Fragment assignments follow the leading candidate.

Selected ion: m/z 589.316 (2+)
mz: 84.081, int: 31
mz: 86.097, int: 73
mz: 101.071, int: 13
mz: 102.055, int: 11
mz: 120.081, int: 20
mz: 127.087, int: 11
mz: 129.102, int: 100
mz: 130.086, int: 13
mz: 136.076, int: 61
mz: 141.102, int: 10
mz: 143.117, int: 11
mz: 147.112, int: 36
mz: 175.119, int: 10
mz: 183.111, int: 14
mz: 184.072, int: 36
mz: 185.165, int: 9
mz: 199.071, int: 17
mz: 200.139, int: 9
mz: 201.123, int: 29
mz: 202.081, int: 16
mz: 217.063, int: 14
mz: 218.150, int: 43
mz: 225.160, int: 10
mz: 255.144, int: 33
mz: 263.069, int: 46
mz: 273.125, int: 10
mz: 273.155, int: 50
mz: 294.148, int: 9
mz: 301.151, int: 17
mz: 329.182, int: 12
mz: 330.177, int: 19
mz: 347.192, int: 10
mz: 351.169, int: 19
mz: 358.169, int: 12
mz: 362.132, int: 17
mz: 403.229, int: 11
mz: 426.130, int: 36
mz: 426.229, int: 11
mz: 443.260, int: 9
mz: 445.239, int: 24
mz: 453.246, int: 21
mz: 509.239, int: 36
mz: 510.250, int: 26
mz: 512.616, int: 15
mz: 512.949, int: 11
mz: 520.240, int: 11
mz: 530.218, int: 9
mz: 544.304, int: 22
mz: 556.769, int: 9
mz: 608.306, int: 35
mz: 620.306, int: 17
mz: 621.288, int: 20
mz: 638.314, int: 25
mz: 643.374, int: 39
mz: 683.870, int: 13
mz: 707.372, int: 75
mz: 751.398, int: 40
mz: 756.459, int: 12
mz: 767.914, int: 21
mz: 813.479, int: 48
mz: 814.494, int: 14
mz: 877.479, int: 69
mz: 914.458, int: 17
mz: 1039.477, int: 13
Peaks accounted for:
y1-H2O: 129.102
y7: 707.372
Imm-L/I: 86.097
y9: 877.479
a4: 273.155
y9-CH4SO: 813.479
y7-CH4SO: 643.374
y1: 147.112
y5: 509.239
b3-H2O: 184.072
y6: 608.306
Imm-K-NH3: 84.081
y5-CH4SO: 445.239
y6-CH4SO: 544.304
b6-H2O: 453.246
a5: 330.177
y3: 351.169
b4: 301.151
b3: 202.081
y1-NH3: 130.086
b5: 358.169
y8-CH4SO: 756.459
y2: 294.148
First choice: GSGVGIVVGTGM[+15.9949]K
Estimated confidence: secure
Modified residues: oxidation on M12 | Explained intensity: 52% | Bonds covered: 9 of 12 | From protein: P-type calcium transport ATPase (BATR1942_05620, A0ABN3ZBE9)
Likely interfering peptide: M[+15.9949]DYIQYEAK/2 at m/z 588.77, with y2 218.150, b2 263.069, y3 347.192, b3 426.130, y5 638.314, y6 751.398, y7 914.458

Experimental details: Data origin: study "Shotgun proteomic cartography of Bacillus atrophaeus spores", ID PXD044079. Sample species: Bacillus atrophaeus ATCC 9372. Sample details: strain: ATCC 9372; material: spores; extract: SDS-PAGE single band, trypsin digest. Cleaved with trypsin. The spectra were recorded on Q Exactive HF.